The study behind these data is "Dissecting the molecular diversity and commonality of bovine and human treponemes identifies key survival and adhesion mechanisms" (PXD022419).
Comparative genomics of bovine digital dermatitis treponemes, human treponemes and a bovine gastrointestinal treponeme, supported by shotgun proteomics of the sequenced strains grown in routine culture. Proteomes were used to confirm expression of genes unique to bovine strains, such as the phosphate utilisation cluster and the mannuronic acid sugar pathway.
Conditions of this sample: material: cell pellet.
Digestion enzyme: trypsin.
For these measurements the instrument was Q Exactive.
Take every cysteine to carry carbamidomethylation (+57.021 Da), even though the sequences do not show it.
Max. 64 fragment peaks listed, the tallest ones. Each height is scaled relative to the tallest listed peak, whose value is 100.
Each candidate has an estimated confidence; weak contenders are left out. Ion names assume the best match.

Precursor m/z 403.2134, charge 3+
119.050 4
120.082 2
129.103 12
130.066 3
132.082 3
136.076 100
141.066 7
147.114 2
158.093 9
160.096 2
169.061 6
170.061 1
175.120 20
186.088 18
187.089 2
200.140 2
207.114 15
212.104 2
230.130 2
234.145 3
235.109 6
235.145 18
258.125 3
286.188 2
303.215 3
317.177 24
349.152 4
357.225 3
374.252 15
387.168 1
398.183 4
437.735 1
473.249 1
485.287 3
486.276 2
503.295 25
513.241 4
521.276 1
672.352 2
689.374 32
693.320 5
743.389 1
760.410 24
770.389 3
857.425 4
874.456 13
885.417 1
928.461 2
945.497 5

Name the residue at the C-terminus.
R, arginine.

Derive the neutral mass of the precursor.
1206.618 Da = 3 × (m/z − 1.00728).

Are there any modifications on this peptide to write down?
None to report.

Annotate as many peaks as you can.
175.120 -> y1, 303.215 -> y2, 374.252 -> y3, 503.295 -> y4, 689.374 -> y5, 760.410 -> y6, 874.456 -> y7, 437.735 -> y7++, 945.497 -> y8, 473.249 -> y8++, 158.093 -> y1-NH3, 286.188 -> y2-NH3, 357.225 -> y3-NH3, 485.287 -> y4-H2O, 672.352 -> y5-NH3, 743.389 -> y6-NH3, 857.425 -> y7-NH3, 928.461 -> y8-NH3, 235.145 -> a2, 186.088 -> AN internal, 200.140 -> AK internal, 207.114 -> YA-CO internal, 230.130 -> AW-CO internal, 235.109 -> YA internal, 258.125 -> AW internal, 349.152 -> YAN internal, 387.168 -> AWE internal, 136.076 -> Y immonium

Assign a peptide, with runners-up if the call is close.
VYANAWEAKR (confidence 99%)

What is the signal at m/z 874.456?
The peak at m/z 874.456 belongs to y7, i.e. the last 7 residues (NAWEAKR), charge 1+.

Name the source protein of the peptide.
(R)-2-hydroxyglutaryl-CoA dehydratase subunit alpha (HMPREF9195_01436, A0AA87TGD5, Treponema medium), residues 33 to 42.

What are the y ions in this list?
y1, y2, y3, y4, y5, y6, y7 and y8.